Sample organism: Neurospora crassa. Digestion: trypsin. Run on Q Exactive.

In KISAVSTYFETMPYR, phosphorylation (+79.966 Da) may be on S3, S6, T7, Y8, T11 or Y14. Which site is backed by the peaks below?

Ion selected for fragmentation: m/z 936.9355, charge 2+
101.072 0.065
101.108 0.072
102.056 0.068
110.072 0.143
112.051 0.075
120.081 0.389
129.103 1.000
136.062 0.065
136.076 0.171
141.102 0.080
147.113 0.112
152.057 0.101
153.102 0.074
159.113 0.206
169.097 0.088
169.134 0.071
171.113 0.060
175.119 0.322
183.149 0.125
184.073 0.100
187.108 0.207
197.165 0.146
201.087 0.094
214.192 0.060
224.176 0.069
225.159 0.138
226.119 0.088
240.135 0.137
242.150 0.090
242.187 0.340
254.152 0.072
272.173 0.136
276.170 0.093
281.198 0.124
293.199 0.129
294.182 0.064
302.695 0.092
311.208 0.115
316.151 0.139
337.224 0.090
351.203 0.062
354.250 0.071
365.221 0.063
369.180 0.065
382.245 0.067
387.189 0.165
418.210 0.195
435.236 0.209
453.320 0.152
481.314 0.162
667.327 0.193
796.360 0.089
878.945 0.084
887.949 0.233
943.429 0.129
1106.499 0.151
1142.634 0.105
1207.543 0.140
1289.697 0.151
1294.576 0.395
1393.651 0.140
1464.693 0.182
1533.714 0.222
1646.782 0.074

Result: site S3, KIS(ph)AVSTYFETMPYR. With the modification on S3 there is a fit to y10 at 1294.576, y11 at 1393.651 and y12 at 1464.693; with it on S6 there is not. Evidence: y10 at 1294.576, y11 at 1393.651 and y12 at 1464.693. Fits S3. Does not fit T7. The observation of y8 at 1106.499, y10 at 1294.576 and y12 at 1464.693 is consistent with S3 and inconsistent with Y8.

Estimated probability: 0.99
Peaks accounted for: 101.11 (a1), 102.06 (Imm-E), 120.08 (Imm-F), 136.08 (Imm-Y), 159.11 (internal VS-CO), 169.10 (internal VS-H2O), 171.11 (internal AV), 175.12 (y1), 187.11 (internal VS), 214.19 (a2), 224.18 (b2-H2O), 225.16 (b2-NH3), 242.19 (b2), 311.21 (b3-H3PO4), 382.25 (b4-H3PO4), 418.21 (y3-NH3), 435.24 (y3), 481.31 (b5-H3PO4), 667.33 (y5), 796.36 (y6), 887.95 (prec-H3PO4^2), 943.43 (y7), 1106.50 (y8), 1207.54 (y9), 1294.58 (y10), 1393.65 (y11), 1464.69 (y12), 1533.71 (y13-H3PO4), 1646.78 (y14-H3PO4)